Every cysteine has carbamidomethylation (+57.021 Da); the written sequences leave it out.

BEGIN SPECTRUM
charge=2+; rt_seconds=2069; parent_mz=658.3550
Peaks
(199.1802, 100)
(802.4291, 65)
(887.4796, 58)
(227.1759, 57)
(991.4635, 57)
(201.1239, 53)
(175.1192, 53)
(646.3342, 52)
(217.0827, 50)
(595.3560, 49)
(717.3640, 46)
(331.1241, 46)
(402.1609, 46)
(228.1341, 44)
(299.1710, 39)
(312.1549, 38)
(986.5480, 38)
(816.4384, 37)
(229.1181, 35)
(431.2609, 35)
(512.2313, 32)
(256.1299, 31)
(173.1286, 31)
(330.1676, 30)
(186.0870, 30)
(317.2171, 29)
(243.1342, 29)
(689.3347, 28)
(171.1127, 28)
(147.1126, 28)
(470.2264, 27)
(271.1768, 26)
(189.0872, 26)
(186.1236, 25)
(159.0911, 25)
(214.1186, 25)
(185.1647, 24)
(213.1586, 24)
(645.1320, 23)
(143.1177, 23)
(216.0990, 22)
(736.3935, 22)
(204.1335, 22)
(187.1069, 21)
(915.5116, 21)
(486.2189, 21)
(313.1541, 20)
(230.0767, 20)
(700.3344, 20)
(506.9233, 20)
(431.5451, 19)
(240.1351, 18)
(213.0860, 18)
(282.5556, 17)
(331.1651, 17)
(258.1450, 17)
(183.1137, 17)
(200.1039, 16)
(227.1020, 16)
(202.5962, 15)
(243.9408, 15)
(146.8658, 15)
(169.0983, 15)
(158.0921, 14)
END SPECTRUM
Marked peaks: 175.1192: y1 +R, 646.3342: y5, 717.3640: y6 +A, 816.4384: y7 +V, 887.4796: y8 +A, 986.5480: y9 +V, 229.1181: b2 +VE, 330.1676: b3 +T, 158.0921: y1-17, 312.1549: b3-18, 201.1239: a2
Proposed sequence: VETVAVAPTICR 99%
PTMs: only the fixed ones
Elemental formula: C56H98N16O18S
Calculated monoisotopic mass: 1314.6966 Da
Mass error: -0.9 ppm
Share of listed intensity explained: 23%
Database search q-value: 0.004
Source protein: NADH dehydrogenase [ubiquinone] flavoprotein 1, mitochondrial (MMYC01_208379, A0A175W2P9)
Location: 260-271
Order not fixed by the main ion series: V1-E2, P8-C11

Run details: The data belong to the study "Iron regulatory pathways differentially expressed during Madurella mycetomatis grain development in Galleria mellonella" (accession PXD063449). Species: Madurella mycetomatis. Conditions of this sample: strain: MM55; material: mycelia; treatment: iron limitation; time: 7 days; medium: iron-deplete yeast nitrogen base with glucose and glutamine, pH 6.5; extract: SDS lysate, FASP tryptic digest. Protease used: trypsin. Spectra were recorded on Q Exactive using HCD fragmentation.